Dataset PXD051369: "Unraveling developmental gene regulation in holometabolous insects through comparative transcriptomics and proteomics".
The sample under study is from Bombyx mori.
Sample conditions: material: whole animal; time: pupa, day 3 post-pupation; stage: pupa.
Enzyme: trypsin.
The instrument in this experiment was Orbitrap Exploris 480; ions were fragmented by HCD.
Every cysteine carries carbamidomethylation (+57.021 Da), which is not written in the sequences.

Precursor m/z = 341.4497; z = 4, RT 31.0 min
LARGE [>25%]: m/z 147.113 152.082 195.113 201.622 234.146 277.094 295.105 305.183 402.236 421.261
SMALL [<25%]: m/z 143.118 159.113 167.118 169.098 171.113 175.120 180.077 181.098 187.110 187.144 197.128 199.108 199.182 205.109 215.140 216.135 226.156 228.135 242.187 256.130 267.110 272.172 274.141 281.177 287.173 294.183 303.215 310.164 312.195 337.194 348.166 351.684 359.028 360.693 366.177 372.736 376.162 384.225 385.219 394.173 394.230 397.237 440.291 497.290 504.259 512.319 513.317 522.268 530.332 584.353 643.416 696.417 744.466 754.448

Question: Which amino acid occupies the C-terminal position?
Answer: Lysine [K].

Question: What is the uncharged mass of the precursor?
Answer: It is 1361.770 Da, since (m/z − 1.00728) × 4 gives that value.

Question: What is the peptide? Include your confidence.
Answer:
1. [Acetyl]-HDVKPTLKPASK | strong

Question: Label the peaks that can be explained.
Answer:
| m/z | ion |
|---|---|
| 147.113 | y1 |
| 234.146 | y2 |
| 305.183 | y3 |
| 402.236 | y4 |
| 201.622 | y4(2+) |
| 530.332 | y5 |
| 643.416 | y6 |
| 744.466 | y7 |
| 372.736 | y7(2+) |
| 421.261 | y8(2+) |
| 281.177 | y8(3+) |
| 180.077 | b1 |
| 295.105 | b2 |
| 394.173 | b3 |
| 522.268 | b4 |
| 310.164 | b5(2+) |
| 216.135 | y2-H2O |
| 287.173 | y3-H2O |
| 384.225 | y4-H2O |
| 512.319 | y5-H2O |
| 277.094 | b2-H2O |
| 376.162 | b3-H2O |
| 504.259 | b4-H2O |
| 351.684 | b6-H2O(2+) |
| 152.082 | a1 |
| 267.110 | a2 |
| 366.177 | a3 |
| 337.194 | prec-NH3(4+) |
| 169.098 | internal PA |
| 171.113 | internal PT-CO |
| 181.098 | internal PT-H2O |
| 187.144 | internal TL-CO |
| 197.128 | internal TL-H2O |
| 199.108 | internal PT |
| 215.140 | internal TL |
| 226.156 | internal KP |
| 242.187 | internal LK |
| 256.130 | internal PAS |
| 294.183 | internal PTL-H2O |
| 312.195 | internal PTL |
| 440.291 | internal KPTL |

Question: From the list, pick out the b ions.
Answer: b1, b2, b3, b4 and b5.

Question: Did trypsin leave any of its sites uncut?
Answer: None were missed.

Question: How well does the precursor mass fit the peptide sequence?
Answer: Referenced to the computed m/z of 341.4490, the error is +2.2 ppm.